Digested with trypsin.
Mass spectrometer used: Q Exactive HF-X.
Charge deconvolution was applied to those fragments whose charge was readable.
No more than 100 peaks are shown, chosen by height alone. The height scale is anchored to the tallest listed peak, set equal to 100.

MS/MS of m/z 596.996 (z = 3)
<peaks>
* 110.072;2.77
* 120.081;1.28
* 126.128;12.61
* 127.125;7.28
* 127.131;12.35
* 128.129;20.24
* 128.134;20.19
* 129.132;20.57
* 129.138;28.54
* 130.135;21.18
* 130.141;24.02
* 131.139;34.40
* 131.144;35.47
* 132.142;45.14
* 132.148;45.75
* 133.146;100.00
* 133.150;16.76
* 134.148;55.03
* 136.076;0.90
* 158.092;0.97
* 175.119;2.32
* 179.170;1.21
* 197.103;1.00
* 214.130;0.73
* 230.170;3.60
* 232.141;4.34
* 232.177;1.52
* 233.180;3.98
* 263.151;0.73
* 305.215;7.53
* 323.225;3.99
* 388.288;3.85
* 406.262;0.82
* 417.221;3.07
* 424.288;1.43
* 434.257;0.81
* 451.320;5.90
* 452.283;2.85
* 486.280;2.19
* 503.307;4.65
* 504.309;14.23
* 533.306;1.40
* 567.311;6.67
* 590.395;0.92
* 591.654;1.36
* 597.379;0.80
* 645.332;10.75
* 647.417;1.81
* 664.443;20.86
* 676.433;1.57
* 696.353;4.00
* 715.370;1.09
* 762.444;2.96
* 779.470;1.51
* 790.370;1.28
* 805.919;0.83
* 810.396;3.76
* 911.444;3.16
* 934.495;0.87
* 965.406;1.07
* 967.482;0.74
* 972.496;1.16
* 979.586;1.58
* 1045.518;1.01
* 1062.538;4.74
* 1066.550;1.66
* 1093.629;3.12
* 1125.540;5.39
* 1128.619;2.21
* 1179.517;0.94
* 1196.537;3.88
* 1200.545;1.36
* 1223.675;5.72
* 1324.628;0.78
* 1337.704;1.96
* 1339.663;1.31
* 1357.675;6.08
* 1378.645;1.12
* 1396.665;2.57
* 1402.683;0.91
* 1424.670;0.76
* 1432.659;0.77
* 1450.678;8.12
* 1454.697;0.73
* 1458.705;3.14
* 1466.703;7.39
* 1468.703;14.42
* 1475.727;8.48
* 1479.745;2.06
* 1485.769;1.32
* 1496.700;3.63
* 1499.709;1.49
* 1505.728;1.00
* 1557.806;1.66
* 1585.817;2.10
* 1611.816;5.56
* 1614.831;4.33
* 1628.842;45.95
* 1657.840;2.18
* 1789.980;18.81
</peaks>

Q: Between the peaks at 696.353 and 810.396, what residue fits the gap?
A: Spacing 114.043 -> asparagine (N), residue mass 114.043.

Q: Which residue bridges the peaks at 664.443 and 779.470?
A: Observed difference: 115.027. Matching residue: aspartate (D). Residue mass: 115.027.

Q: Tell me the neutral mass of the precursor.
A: 1787.966 Da. Working: subtract the proton mass 1.00728 from the m/z, then multiply by 3.

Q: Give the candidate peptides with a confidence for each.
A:
1) (tmtpro)-FDENTVDGRK(tmtpro) (confidence 0.99)

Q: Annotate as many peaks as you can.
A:
Imm-F	120.08
reporter ion	126.13
reporter ion	127.13
reporter ion	127.13
reporter ion	128.13
reporter ion	128.13
reporter ion	129.13
reporter ion	129.14
reporter ion	130.14
reporter ion	130.14
reporter ion	131.14
reporter ion	131.14
reporter ion	132.14
reporter ion	132.15
reporter ion	133.15
reporter ion	133.15
reporter ion	134.15
cleaved tag	305.22
a1	424.29
y1	451.32
b1	452.28
b2	567.31
y2-NH3	590.40
y3-NH3	647.42
y3	664.44
b3	696.35
y4-NH3	762.44
y4	779.47
b4	810.40
b5	911.44
y6	979.59
y7	1093.63
b7	1125.54
y9	1337.70

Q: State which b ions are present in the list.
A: b1, b2, b3, b4, b5 and b7.

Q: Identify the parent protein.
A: Fatty acid-binding protein, epidermal (LOC103052764, A0A9F2R0R4), residues 74 to 83.

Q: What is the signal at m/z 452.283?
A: The peak at m/z 452.283 is the ion b1, which here means the first residue (F), charge 1+.